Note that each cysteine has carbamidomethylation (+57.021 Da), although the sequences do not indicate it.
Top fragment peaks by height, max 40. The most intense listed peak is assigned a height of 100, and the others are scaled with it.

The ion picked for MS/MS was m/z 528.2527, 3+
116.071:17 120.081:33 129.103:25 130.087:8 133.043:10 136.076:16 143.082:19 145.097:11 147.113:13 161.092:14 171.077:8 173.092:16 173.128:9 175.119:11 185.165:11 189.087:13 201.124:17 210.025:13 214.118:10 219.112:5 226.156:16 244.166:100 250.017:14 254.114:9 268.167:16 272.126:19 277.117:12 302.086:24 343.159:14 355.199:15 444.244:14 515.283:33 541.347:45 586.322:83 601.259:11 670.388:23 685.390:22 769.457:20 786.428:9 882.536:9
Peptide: STTAFECTVAAAEPK
Conf.: very strong
Other candidates: none close
Modifications: only the fixed ones; Error: +1.1 ppm; Intensity explained: 70%; Bonds covered: 8 of 14; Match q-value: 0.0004; Observed mass: 1581.736 Da; Order not fixed by the main ion series: S1-T2, T3-C7, A12-E13
Fragment annotation:
y(2) 244.17
y(6) 586.32
imm(F) 120.08
y(5) 515.28
y(1)-H2O 129.10
y(7) 685.39
b(3)-H2O 272.13
internal-AA 143.08
internal-TV 201.12
internal-TA 173.09
y(2)-H2O 226.16
y(3)-H2O 355.20
a(2) 161.09
y(4) 444.24
b(4)-H2O 343.16
y(1) 147.11
b(2) 189.09
internal-FE 277.12
internal-TA-CO 145.10
internal-AAA 214.12
imm(C(cam)) 133.04
internal-TV-CO 173.13
y(8) 786.43
y(1)-NH3 130.09
b(2)-H2O 171.08
internal-AF 219.11

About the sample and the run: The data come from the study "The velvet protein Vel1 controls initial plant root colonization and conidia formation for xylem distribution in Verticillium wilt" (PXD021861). Sample origin: Verticillium dahliae JR2. Recorded for this sample: strain: JR2; material: vegetative mycelium; medium: potato dextrose medium; time: 72 h growth; extract: GFP-Trap affinity pull-down eluate. Proteins were proteolysed with trypsin. Recorded with HCD fragmentation (instrument: Q Exactive HF).